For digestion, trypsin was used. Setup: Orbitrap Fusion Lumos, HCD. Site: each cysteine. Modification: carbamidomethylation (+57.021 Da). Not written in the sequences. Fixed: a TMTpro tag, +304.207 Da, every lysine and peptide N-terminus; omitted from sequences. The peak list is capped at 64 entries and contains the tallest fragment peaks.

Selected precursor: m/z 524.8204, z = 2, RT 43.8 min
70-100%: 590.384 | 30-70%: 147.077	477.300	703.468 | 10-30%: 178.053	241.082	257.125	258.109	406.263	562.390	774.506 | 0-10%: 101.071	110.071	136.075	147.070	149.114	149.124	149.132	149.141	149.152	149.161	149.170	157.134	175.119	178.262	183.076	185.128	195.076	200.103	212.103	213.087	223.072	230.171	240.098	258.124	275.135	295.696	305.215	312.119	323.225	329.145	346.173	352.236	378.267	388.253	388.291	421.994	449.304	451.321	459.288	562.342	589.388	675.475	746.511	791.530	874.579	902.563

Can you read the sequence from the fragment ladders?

From precursor m/z 524.8204 and charge 2+, the neutral mass comes to 1047.626 Da.

y ions, from the C-terminus, starting at water plus a proton (19.018):
y1 147.077: +128.059 = Q
y2 275.135: +128.058 = Q
y3 346.173: +71.038 = A
Final y -> MH+: 702.46 = unidentified residues

b ladder (N-terminus first), start = proton (1.007):
b1 406.263: +405.256 = T with the terminal +304.21
b2 477.300: +71.037 = A
b3 590.384: +113.084 = L/I
b4 703.468: +113.084 = L/I
b5 774.506: +71.038 = A
b6 902.563: +128.057 = Q
Subtract the last b ion from the whole peptide (MH+, less water): 128.06 = Q

Peptide: TALLAQQ | calculated mass: 1047.625 Da. These steps cannot tell L from I.

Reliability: 99%
Peaks accounted for: [(101.071, "imm Q"), (147.077, "y1+"), (157.134, "int. AL-CO"), (185.128, "int. AL"), (200.103, "int. AQ"), (257.125, "y2-H2O+"), (258.109, "y2-NH3+"), (275.135, "y2+"), (305.215, "cleaved tag"), (329.145, "y3-NH3+"), (346.173, "y3+"), (378.267, "a1+"), (406.263, "b1+"), (449.304, "a2+"), (459.288, "b2-H2O+"), (477.300, "b2+"), (562.390, "a3+"), (590.384, "b3+"), (675.475, "a4+"), (703.468, "b4+"), (746.511, "a5+"), (774.506, "b5+"), (902.563, "b6+")]